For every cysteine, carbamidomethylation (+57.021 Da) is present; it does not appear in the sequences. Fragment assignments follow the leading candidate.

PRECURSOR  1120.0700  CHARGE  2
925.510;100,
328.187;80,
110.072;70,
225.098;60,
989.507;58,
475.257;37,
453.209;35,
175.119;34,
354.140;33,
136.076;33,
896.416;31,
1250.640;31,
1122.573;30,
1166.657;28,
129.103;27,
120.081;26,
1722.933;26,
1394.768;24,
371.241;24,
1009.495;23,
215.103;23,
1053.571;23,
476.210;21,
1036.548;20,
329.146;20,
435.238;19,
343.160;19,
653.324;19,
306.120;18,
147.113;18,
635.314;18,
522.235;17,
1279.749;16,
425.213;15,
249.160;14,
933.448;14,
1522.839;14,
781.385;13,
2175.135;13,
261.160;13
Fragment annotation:
175.119: y1
435.238: y3
989.507: y9
225.098: b2
354.140: b3
453.209: b4
653.324: b6
781.385: b7
896.416: b8
1009.495: b9
1122.573: b10
1250.640: b11
371.241: y3-CH4SO
925.510: y9-CH4SO
1053.571: y10-CH4SO
1166.657: y11-CH4SO
1394.768: y13-CH4SO
1722.933: y16-CH4SO
522.235: b5-H2O
635.314: b6-H2O
425.213: a4
110.072: imm. H
ID: HSEVSLQDLLQPGTLADLM(+15.99)R, very strong
PTMs: oxidation on M19 | Theoretical neutral mass: 2238.1314 Da | Share of listed intensity explained: 63% | Bond coverage: 11 of 19 | Observed mass: 2238.125 Da

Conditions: Organisms in this study: Spodoptera frugiperda and Trichoplusia ni. Recorded for this sample: strain: Sf21; material: cells; extract: tryptic peptides, high pH reversed-phase prefractionated; method: MaxQuant Andromeda peak list, HCD FTMS. Digestion was done with trypsin. Note that fragments of known charge are reported as if singly charged.